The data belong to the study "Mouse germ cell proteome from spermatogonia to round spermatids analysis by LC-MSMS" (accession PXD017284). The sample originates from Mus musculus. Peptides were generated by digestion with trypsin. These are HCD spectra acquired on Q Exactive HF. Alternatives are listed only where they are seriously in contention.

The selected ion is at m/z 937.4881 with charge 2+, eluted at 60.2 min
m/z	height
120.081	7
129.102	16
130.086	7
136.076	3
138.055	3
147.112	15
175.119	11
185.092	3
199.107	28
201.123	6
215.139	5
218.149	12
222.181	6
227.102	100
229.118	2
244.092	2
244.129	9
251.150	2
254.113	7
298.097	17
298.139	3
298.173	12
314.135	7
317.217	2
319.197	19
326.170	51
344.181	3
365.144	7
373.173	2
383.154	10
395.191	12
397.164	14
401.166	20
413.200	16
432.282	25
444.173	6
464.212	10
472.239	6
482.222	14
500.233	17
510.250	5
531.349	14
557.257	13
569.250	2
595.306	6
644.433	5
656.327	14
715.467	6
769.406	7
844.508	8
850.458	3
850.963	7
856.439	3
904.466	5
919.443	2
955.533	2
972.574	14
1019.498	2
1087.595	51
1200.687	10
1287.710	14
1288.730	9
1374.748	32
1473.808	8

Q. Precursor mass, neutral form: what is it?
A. Take the m/z, subtract 1.00728, multiply what remains by 2, and you get 1872.962 Da.

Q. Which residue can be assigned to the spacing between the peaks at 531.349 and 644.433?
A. Peak-to-peak difference 113.084; matches leucine or isoleucine (L/I), residue mass 113.084.

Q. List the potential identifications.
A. SSPEVSSIN[Deamidated]QEALVLTAK - 99%

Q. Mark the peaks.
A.
- internal PE, 227.10
- internal PEV, 326.17
- y10, 1087.60
- y13, 1374.75
- internal PE-CO, 199.11
- y4, 432.28
- b4, 401.17
- y3, 319.20
- b5, 500.23
- y1-H2O, 129.10
- internal SPEV, 413.20
- y1, 147.11
- y9, 972.57
- y5, 531.35
- b5-H2O, 482.22
- y12, 1287.71
- y2, 218.15
- y11, 1200.69
- b4-H2O, 383.15
- a3, 244.13
- y8, 844.51
- y14, 1473.81
- b3-H2O, 254.11
- y1-NH3, 130.09
- internal SPE, 314.14
- internal N[Deamidated]QEA, 444.17
- a5, 472.24
- y7, 715.47
- y2-NH3, 201.12
- y6, 644.43
- internal LT, 215.14
- internal SP, 185.09
- y16++, 850.46
- internal N[Deamidated]Q, 244.09
- internal EV, 229.12
- b6-H2O, 569.25
- y9-NH3, 955.53
- a4, 373.17

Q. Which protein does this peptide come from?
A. Chromatin accessibility complex protein 1 (Chrac1, Q9JKP8), residues 30 to 47.